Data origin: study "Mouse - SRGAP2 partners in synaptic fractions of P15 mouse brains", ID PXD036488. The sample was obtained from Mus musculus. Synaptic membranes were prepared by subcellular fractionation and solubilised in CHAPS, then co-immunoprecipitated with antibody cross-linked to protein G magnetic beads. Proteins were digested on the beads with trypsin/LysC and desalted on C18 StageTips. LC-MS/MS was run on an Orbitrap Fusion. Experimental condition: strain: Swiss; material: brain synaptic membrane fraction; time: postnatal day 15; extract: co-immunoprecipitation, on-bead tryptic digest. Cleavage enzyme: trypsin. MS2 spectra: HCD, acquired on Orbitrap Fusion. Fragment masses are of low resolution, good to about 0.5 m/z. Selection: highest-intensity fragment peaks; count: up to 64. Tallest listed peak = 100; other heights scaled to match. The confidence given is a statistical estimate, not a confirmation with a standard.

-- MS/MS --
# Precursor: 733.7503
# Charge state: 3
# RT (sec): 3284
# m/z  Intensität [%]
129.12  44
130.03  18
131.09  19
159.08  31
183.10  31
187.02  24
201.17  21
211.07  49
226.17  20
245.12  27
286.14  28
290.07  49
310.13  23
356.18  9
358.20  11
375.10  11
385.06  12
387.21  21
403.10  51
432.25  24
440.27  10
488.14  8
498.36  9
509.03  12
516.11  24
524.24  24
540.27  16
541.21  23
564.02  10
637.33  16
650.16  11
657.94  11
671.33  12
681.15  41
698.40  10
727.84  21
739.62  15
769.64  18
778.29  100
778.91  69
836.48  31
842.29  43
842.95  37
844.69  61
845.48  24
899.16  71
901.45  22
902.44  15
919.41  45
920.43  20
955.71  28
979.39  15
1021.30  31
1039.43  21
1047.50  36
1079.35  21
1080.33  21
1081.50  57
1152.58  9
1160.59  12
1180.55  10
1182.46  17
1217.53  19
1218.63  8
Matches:
#1 SAMLLKPQLGLGAMSRLPSTK - very strong, 99%
Modifications: none
Calculated mass: 2198.2279 Da
Share of listed intensity explained: 48%
Bonds covered: 10 of 20
From protein: Microtubule-associated tumor suppressor candidate 2 homolog (Mtus2, Q3UHD3)
Location: 747-767
Species: Mus musculus
Peak assignments:
y1-H2O 129.12
a2 131.09
b2 159.08
b3 290.07
a4 375.10
b4 403.10
y4 432.25
y10++ 524.24
y18+++ 637.33
y19+++ 681.15
prec-H2O+++ 727.84
y15++ 778.29
y16++ 842.29
y17++ 899.16
y8-H2O 901.45
y8 919.41
y8 isotope 920.43
y18++ 955.71
y19++ 1021.30
b10 1039.43
y10 1047.50
b11 1152.58
y11 1160.59
y12 1217.53
y12 isotope 1218.63